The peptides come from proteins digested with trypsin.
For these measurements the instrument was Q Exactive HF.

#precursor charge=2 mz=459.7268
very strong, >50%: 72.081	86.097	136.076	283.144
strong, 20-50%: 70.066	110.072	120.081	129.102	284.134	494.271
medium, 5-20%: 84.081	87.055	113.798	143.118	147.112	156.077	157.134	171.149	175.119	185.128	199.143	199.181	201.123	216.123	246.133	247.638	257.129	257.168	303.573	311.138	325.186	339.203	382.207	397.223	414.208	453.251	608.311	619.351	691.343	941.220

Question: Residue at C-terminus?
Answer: H, histidine.

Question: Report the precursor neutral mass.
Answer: First m/z − 1.00728, then × 2: 917.439 Da.

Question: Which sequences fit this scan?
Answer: YFNPIGAH (0.98)

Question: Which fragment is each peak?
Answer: immonium P 70.066, immonium L/I 86.097, immonium N 87.055, immonium H 110.072, immonium F 120.081, immonium Y 136.076, y1 156.077, y5^2+ 247.638, a2 283.144, y3 284.134, b2 311.138, int(NPI) 325.186, int(PIGA) 339.203, int(NPIG) 382.207, y4 397.223, y5 494.271, y6 608.311

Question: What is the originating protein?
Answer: UDP-glucose 4-epimerase (GALE, Q3T105), residues 185 to 192.

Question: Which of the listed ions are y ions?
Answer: y1, y3, y4, y5 and y6.